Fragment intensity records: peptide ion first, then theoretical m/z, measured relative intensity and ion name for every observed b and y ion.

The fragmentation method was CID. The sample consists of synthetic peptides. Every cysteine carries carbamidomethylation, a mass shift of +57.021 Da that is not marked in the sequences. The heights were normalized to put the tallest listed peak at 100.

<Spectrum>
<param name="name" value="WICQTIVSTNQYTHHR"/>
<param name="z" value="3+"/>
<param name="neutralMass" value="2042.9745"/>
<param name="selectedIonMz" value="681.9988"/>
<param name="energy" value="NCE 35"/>
<mz>225.122 275.646 300.171 312.178 357.178 421.207 449.237 460.201 478.228 528.752 550.284 572.268 588.260 621.802 678.344 689.308 713.348 728.868 792.898 802.392 841.406 866.909 872.913 901.460 929.455 935.439 955.449 988.492 1056.497 1089.540 1143.529 1242.597 1355.682 1456.729</mz>
<intensity>0.2 0.1 3.5 1.0 0.3 0.3 1.0 2.2 0.9 1.1 1.5 6.0 1.2 5.2 0.2 0.5 1.1 8.6 12.7 0.7 0.5 0.4 100.0 0.5 12.3 0.7 0.7 0.2 0.3 0.2 0.8 0.3 0.1 0.1</intensity>
<assignment>"y3++" "y4++" "b2+" "y2+" "y5++" "y6++" "y3+" "b3+" "y7++" "y8++" "y4+" "y9++" "b4+" "y10++" "y11++" "b5+" "y5+" "y12++" "y13++" "b6+" "y6+" "b14++" "y14++" "b7+" "y15++" "b15++" "y7+" "b8+" "y8+" "b9+" "y9+" "y10+" "y11+" "y12+"</assignment>
</Spectrum>

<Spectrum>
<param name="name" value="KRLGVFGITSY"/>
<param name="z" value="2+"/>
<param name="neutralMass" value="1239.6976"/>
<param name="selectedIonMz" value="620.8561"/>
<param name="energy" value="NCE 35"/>
<mz>182.081 269.113 277.692 285.203 351.227 370.161 379.737 398.287 436.279 455.309 483.245 486.803 530.319 554.377 687.335 701.446 758.467 786.403 843.425 871.551 956.509 972.599 1059.631 1112.610</mz>
<intensity>7.0 23.2 0.2 6.6 1.4 16.9 2.4 2.8 18.3 5.9 3.0 38.2 48.9 31.8 8.9 31.2 14.0 0.9 17.5 100.0 8.1 16.5 3.2 11.7</intensity>
<assignment>"y1+" "y2+" "b5++" "b2+" "b6++" "y3+" "b7++" "b3+" "b8++" "b4+" "y4+" "b9++" "b10++" "b5+" "y6+" "b6+" "b7+" "y7+" "y8+" "b8+" "y9+" "b9+" "b10+" "y10+"</assignment>
</Spectrum>

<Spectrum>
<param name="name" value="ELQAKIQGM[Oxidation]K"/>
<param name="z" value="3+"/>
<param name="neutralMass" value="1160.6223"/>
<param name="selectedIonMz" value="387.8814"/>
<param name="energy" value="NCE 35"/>
<mz>147.113 176.088 240.118 243.134 294.148 296.660 342.208 351.170 360.707 371.193 396.226 406.237 434.748 442.230 460.255 479.228 508.266 516.797 570.325 592.312 683.409 919.503</mz>
<intensity>0.6 0.2 3.1 2.2 0.4 18.3 1.3 11.4 48.2 1.7 100.0 0.1 0.3 0.2 35.6 19.3 0.7 0.7 0.1 1.6 0.2 0.1</intensity>
<assignment>"y1+" "y3++" "y4++" "b2+" "y2+" "y5++" "b6++" "y3+" "y6++" "b3+" "y7++" "b7++" "b8++" "b4+" "y8++" "y4+" "b9++" "y9++" "b5+" "y5+" "b6+" "y8+"</assignment>
</Spectrum>

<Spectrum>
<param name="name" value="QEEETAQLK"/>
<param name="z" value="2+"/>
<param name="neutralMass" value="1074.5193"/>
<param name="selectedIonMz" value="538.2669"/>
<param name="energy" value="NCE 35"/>
<mz>230.150 258.108 260.197 280.674 345.195 387.151 388.255 409.716 459.293 474.238 516.194 560.340 617.241 688.278 689.383 816.337 818.425 929.421 947.468</mz>
<intensity>4.1 9.8 33.7 0.5 0.3 4.4 39.6 18.1 74.2 1.8 18.2 100.0 1.5 1.8 36.4 4.1 36.1 3.6 2.6</intensity>
<assignment>"y4++" "b2+" "y2+" "y5++" "y6++" "b3+" "y3+" "y7++" "y4+" "y8++" "b4+" "y5+" "b5+" "b6+" "y6+" "b7+" "y7+" "b8+" "y8+"</assignment>
</Spectrum>

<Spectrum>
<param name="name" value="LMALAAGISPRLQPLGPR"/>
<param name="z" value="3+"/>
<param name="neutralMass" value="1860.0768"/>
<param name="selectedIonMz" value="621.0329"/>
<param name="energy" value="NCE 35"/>
<mz>175.119 245.132 270.169 272.172 316.169 329.193 334.198 429.253 442.277 468.791 500.290 539.330 541.313 560.833 571.327 617.375 628.349 645.886 661.884 667.389 681.404 710.411 716.923 741.433 773.465 780.473 795.463 808.983 828.465 843.990 874.504 925.518 936.574 1033.626 1081.619 1322.761</mz>
<intensity>0.1 8.6 0.3 0.2 9.2 0.2 0.2 5.5 0.3 0.3 7.8 3.1 0.6 18.3 13.3 0.2 1.4 33.1 1.7 0.6 51.1 0.5 58.3 7.5 24.4 0.5 0.2 100.0 4.1 0.3 5.4 0.1 0.1 0.1 0.1 0.1</intensity>
<assignment>"y1+" "b2+" "y5++" "y2+" "b3+" "y3+" "y6++" "b4+" "y4+" "y8++" "b5+" "y5+" "b11++" "y10++" "b6+" "y11++" "b7+" "y12++" "b13++" "y6+" "y13++" "b14++" "y14++" "b8+" "y15++" "y7+" "b16++" "y16++" "b9+" "b17++" "y17++" "b10+" "y8+" "y9+" "b11+" "b13+"</assignment>
</Spectrum>

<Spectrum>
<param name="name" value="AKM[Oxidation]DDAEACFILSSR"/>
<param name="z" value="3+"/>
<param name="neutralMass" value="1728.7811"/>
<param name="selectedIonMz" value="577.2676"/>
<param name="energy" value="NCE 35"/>
<mz>174.091 175.095 175.119 200.139 262.151 288.179 289.118 347.175 349.183 361.713 389.158 424.676 441.729 462.202 462.267 477.247 504.692 541.769 575.351 577.229 577.287 578.226 634.768 634.801 648.266 691.310 722.420 734.826 765.832 777.308 778.342 829.879 848.345 882.450 953.487 1008.376 1082.530 1153.567 1155.445 1268.529 1268.594</mz>
<intensity>0.1 2.4 2.4 1.2 12.8 5.0 0.3 0.8 55.0 6.4 3.1 8.8 11.4 84.5 84.5 10.8 24.3 7.3 0.1 0.3 0.3 0.1 100.0 100.0 5.6 94.8 30.0 25.0 2.9 11.3 9.7 0.4 8.9 9.5 2.3 7.6 0.1 0.1 6.1 0.9 0.9</intensity>
<assignment>"b3++" "y3++" "y1+" "b2+" "y2+" "y5++" "b5++" "b3+" "y3+" "y6++" "b7++" "b8++" "y7++" "b4+" "y4+" "y8++" "b9++" "y9++" "y5+" "b5+" "y10++" "b10++" "b11++" "y11++" "b6+" "b12++" "y6+" "b13++" "y13++" "b7+" "b14++" "y14++" "b8+" "y7+" "y8+" "b9+" "y9+" "y10+" "b10+" "b11+" "y11+"</assignment>
</Spectrum>

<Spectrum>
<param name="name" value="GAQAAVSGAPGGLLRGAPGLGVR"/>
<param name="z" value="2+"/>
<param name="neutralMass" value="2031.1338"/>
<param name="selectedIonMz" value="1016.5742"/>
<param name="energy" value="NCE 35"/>
<mz>328.162 331.209 399.199 444.293 498.267 501.314 583.362 585.299 598.367 642.321 660.399 669.404 682.376 713.358 724.428 726.426 766.421 767.944 810.410 817.478 851.473 852.997 867.432 882.527 888.516 924.453 929.518 952.545 988.063 995.611 1037.537 1108.695 1150.621 1165.716 1222.738 1306.723 1319.791 1363.744 1390.828 1434.781 1447.849 1531.834 1534.881 1588.855 1633.950 1701.939 1704.987 1758.961 1858.029</mz>
<intensity>3.1 1.7 7.4 2.9 5.2 2.6 4.9 7.8 35.0 3.5 25.4 11.2 3.7 8.8 14.6 55.1 3.3 12.5 1.6 11.2 7.3 10.3 5.4 7.5 15.3 6.3 7.1 35.5 100.0 20.1 1.3 1.1 4.8 2.8 1.0 25.4 12.7 7.8 2.2 39.1 3.4 0.6 5.7 2.1 3.7 5.0 1.4 4.8 24.0</intensity>
<assignment>"b4+" "y3+" "b5+" "y4+" "b6+" "y5+" "y12++" "b7+" "y6+" "b8+" "y14++" "y7+" "b16++" "b9+" "y16++" "y8+" "b18++" "y17++" "b10+" "y18++" "b20++" "y19++" "b11+" "y9+" "y20++" "b12+" "b22++" "y21++" "y22++" "y10+" "b13+" "y11+" "b14+" "y12+" "y13+" "b15+" "y14+" "b16+" "y15+" "b17+" "y16+" "b18+" "y17+" "b19+" "y18+" "b20+" "y19+" "b21+" "b22+"</assignment>
</Spectrum>

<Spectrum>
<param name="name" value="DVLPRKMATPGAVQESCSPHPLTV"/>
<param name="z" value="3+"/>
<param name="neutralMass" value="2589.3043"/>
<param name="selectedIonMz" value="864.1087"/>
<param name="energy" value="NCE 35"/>
<mz>328.187 332.195 332.218 355.221 425.239 429.271 455.726 456.260 499.242 555.310 566.330 581.341 619.340 663.382 668.874 677.327 709.436 712.846 732.903 741.356 750.414 789.883 797.424 840.406 840.476 875.925 910.445 911.513 920.956 941.445 964.472 997.477 1005.493 1012.561 1081.528 1083.543 1109.614 1126.520 1132.070 1166.635 1186.596 1188.612 1237.672 1254.578 1336.741 1353.647 1424.684 1464.799 1481.705 1578.758 1593.842 1750.843</mz>
<intensity>3.7 1.0 1.0 1.7 1.3 10.7 3.7 3.9 1.4 5.7 4.3 2.4 5.1 14.5 12.0 8.1 4.2 15.0 14.3 9.3 20.7 28.2 100.0 27.5 27.5 3.4 13.7 12.1 7.9 3.4 4.5 25.2 6.3 16.6 52.5 3.4 3.4 16.7 8.1 27.9 3.7 6.9 18.5 11.7 5.1 8.0 5.3 1.4 2.0 1.5 0.6 0.1</intensity>
<assignment>"b3+" "y6++" "y3+" "b6++" "b4+" "y4+" "y8++" "b8++" "y9++" "b10++" "y5+" "b5+" "b12++" "y6+" "b13++" "y12++" "b6+" "y13++" "b14++" "y14++" "y7+" "y15++" "b15++" "y16++" "b7+" "y17++" "y8+" "b8+" "b17++" "y18++" "b18++" "y9+" "y19++" "b9+" "b20++" "y20++" "b10+" "y10+" "y21++" "b11+" "b22++" "y22++" "b12+" "y11+" "b13+" "y12+" "y13+" "b14+" "y14+" "y15+" "b15+" "y17+"</assignment>
</Spectrum>

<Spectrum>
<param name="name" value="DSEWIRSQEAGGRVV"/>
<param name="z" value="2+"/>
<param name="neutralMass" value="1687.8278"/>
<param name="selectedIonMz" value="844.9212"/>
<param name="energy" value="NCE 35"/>
<mz>332.109 344.193 373.256 408.222 430.277 451.738 487.299 518.188 529.789 558.336 586.331 601.775 630.286 631.272 679.370 687.378 736.847 743.892 787.373 787.408 815.437 874.405 902.469 1002.464 1058.570 1131.506 1171.654 1202.544 1259.565 1316.587</mz>
<intensity>0.5 0.1 0.5 0.2 0.8 0.1 1.5 1.7 0.8 9.4 0.9 0.6 2.8 7.5 21.0 1.9 13.3 1.0 100.0 100.0 2.8 0.6 7.3 0.8 0.2 8.7 0.2 1.8 0.8 0.7</intensity>
<assignment>"b3+" "y7++" "y3+" "y8++" "y4+" "y9++" "y5+" "b4+" "y10++" "y6+" "y11++" "b10++" "b11++" "b5+" "y12++" "y7+" "b13++" "y13++" "b6+" "y14++" "y8+" "b7+" "y9+" "b8+" "y10+" "b9+" "y11+" "b10+" "b11+" "b12+"</assignment>
</Spectrum>

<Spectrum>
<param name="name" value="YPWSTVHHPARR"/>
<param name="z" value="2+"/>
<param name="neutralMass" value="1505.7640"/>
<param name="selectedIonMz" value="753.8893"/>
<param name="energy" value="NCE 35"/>
<mz>261.123 331.220 387.218 402.257 436.208 436.752 447.203 499.310 504.738 530.792 534.235 553.264 623.831 635.282 636.369 666.833 672.358 734.351 773.428 871.410 872.496 973.544 1008.469 1060.576 1105.521 1176.558 1246.655 1332.660 1343.708</mz>
<intensity>11.7 3.3 2.0 2.8 6.0 6.8 15.7 37.7 3.2 62.3 9.8 6.3 100.0 4.4 25.7 21.3 45.8 11.3 17.9 36.5 23.5 9.4 84.5 15.3 3.2 8.3 10.1 84.5 0.9</intensity>
<assignment>"b2+" "y2+" "y6++" "y3+" "b7++" "y7++" "b3+" "y4+" "b8++" "y9++" "b4+" "b9++" "y10++" "b5+" "y5+" "b11++" "y11++" "b6+" "y6+" "b7+" "y7+" "y8+" "b8+" "y9+" "b9+" "b10+" "y10+" "b11+" "y11+"</assignment>
</Spectrum>